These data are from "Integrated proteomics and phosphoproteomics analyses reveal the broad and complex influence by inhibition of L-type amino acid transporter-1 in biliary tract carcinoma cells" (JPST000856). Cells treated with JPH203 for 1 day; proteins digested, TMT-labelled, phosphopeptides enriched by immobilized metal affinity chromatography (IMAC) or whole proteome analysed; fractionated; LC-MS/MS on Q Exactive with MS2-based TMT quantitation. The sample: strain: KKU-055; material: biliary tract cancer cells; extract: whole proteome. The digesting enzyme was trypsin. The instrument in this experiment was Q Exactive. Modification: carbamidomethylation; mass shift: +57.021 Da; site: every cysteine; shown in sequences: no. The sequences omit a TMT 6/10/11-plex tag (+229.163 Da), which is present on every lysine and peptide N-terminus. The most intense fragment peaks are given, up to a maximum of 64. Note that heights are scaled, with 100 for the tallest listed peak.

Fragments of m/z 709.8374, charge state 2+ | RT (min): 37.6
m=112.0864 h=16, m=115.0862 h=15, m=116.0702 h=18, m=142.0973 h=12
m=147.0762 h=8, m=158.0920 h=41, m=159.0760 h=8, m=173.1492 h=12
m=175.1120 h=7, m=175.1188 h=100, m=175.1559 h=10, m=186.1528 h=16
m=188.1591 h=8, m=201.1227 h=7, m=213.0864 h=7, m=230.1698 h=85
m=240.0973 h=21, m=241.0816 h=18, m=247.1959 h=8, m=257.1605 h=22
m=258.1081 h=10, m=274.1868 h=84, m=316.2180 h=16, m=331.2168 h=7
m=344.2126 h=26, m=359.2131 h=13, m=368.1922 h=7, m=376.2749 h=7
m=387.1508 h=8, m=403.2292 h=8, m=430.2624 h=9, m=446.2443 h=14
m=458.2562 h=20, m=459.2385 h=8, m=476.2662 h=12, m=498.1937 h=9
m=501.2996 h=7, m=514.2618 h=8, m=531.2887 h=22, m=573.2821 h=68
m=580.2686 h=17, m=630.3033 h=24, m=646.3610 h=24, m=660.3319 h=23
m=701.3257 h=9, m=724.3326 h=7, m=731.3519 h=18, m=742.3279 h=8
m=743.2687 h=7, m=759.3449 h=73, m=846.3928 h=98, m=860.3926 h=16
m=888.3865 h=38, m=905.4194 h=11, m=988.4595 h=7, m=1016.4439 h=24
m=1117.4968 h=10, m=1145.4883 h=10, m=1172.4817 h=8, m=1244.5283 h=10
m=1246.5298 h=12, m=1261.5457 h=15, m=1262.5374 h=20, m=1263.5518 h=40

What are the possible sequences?
NNDGEEQEVR
Estimated confidence: 99%

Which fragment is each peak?
175.1188,y1
274.1868,y2
403.2292,y3
531.2887,y4
660.3319,y5
846.3928,y7
344.2126,b1
458.2562,b2
573.2821,b3
630.3033,b4
759.3449,b5
888.3865,b6
1016.4439,b7
1145.4883,b8
158.0920,y1-NH3
257.1605,y2-NH3
514.2618,y4-NH3
316.2180,a1
430.2624,a2
731.3519,a5
860.3926,a6
1117.4968,a8
701.3257,p-NH3^2
240.0973,internal EQ-H2O
258.1081,internal EQ
387.1508,internal EEQ
112.0864,immonium R-NH3
230.1698,intact tag